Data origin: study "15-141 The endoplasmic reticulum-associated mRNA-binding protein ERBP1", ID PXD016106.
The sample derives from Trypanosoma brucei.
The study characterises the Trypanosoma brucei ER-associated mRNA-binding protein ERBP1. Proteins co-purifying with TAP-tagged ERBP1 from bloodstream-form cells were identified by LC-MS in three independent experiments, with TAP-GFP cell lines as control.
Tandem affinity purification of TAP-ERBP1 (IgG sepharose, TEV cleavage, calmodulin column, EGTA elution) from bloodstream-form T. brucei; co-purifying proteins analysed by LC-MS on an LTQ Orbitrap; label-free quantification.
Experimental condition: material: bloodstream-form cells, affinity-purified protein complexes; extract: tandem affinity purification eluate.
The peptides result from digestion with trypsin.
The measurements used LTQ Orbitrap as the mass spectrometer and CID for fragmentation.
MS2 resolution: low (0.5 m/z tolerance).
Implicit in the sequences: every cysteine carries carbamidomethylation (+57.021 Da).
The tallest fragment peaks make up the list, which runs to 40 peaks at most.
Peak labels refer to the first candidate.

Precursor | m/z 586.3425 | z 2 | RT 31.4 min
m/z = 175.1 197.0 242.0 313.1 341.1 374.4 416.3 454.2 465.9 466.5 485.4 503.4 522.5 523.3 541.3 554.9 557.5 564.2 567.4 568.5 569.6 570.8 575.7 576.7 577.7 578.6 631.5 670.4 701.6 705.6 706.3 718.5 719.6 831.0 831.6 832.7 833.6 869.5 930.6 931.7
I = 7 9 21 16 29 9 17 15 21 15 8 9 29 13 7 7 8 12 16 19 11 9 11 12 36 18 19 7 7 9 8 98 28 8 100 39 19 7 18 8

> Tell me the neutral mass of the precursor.
Neutral mass: 1170.670 Da; formula: (m/z − 1.00728) × 2.

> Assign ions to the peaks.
{"831.6": "y7", "718.5": "y6", "832.7": "y7 isotope", "577.7": "prec-18(2+)", "341.1": "b4", "522.5": "y9(2+)", "719.6": "y6 isotope", "465.9": "y8(2+)", "242.0": "b3", "631.5": "y5", "930.6": "y8", "416.3": "y7(2+)", "454.2": "b5", "374.4": "y3", "503.4": "y4", "931.7": "y8 isotope", "485.4": "y4-18", "869.5": "b9", "701.6": "y6-17", "175.1": "y1", "541.3": "b6"}

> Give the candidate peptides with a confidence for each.
GALVISQEAKR (prob. 99%)